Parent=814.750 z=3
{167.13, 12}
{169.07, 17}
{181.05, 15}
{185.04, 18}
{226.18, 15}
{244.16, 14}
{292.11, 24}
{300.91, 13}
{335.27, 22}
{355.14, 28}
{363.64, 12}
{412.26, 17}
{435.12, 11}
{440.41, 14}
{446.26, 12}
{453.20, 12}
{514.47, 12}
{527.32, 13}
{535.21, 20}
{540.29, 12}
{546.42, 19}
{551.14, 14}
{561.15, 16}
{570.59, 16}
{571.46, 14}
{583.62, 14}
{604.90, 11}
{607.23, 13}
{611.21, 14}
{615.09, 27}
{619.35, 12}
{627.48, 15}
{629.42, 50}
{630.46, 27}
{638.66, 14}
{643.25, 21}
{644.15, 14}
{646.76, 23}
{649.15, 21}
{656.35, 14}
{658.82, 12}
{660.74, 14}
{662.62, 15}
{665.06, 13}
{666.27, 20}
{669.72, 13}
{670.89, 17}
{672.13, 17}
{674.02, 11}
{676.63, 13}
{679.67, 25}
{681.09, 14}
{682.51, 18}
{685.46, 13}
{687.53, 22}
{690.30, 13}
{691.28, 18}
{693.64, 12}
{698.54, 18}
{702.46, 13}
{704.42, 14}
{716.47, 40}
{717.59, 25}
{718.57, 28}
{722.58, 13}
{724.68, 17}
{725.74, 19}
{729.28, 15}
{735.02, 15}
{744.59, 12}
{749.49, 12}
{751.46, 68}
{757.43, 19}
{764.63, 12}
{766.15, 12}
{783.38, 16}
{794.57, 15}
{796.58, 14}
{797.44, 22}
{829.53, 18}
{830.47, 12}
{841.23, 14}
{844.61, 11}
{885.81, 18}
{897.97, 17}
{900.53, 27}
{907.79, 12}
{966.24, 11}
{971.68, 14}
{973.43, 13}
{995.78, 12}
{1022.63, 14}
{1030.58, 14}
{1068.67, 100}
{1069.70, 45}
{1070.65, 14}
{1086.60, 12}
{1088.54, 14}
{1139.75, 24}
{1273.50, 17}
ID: TDKTDEPVSGATTAPAALSPQEKK (0.99)
Theoretical neutral mass: 2441.2286 Da; Backbone bonds with an ion: 10 of 23; Protein match: Tensin-1 (Tns1, E9Q0S6); Location: 586-609; Protein's organism: Mus musculus
Identified fragments: 629.42 (y5) | 716.47 (y6) | 829.53 (y7) | 900.53 (y8) | 971.68 (y9) | 1068.67 (y10) | 446.26 (b4) | 690.30 (b6) | 973.43 (b9) | 1030.58 (b10) | 907.79 (b19^2) | 1139.75 (y11 or b23-H2O^2) | 630.46 (y5+i) | 830.47 (y7+i) | 1069.70 (y10+i)

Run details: This sample is of Mus musculus origin. The study asks how the C-terminal domain of the transcriptional coactivator PGC-1α binds RNA and assembles protein complexes in muscle cells. Recombinant His-tagged PGC-1α CTD was used to pull down interacting proteins from C2C12 myotube nuclear extracts, with or without RNase treatment, against no-bait controls; TMT proteomics was also performed. The sample was digested using trypsin. Expect fragment mass errors of up to 0.5 m/z.